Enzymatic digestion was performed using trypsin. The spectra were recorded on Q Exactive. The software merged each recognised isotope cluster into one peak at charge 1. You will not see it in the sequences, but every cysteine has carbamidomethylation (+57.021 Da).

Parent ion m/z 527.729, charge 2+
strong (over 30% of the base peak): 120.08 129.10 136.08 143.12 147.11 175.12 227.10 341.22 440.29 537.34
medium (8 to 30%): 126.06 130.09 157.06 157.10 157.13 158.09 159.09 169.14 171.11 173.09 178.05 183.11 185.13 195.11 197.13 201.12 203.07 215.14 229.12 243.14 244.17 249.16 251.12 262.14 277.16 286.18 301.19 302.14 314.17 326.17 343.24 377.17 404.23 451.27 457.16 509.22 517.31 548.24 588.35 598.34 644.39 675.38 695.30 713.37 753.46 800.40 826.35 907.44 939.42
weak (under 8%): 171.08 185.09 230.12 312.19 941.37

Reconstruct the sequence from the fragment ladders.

Charge 2+ and m/z 527.729 put the neutral mass of the precursor at 1053.443 Da.

From the C-terminus, the y series, with water plus one proton (19.018) as its origin:
y1 147.11: +128.09 = K
y2 262.14: +115.03 = D
y3 377.17: +115.03 = D
y5 548.24: +171.07 = a gap consistent with G + N
y6 695.30: +147.06 = F
y7 826.35: +131.05 = M
y8 941.37: +115.02 = D
How far from the last y ion to MH+? 113.08 = L/I

Result: LDMF[gap 171.07]DDK, incomplete where a mass is shown. L = Leu or Ile.

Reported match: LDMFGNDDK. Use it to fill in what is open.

171.07 Da is GN, whose residues add up to 171.064.
Peptide mass: 1053.444 Da (calculated).

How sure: confident, 99%
Fragment matches: y1 147.11, y2 262.14, y3 377.17, y5 548.24, y6 695.30, y7 826.35, y8 941.37, b2 229.12, y1-H2O 129.10, y1-NH3 130.09, a2 201.12, imm. F 120.08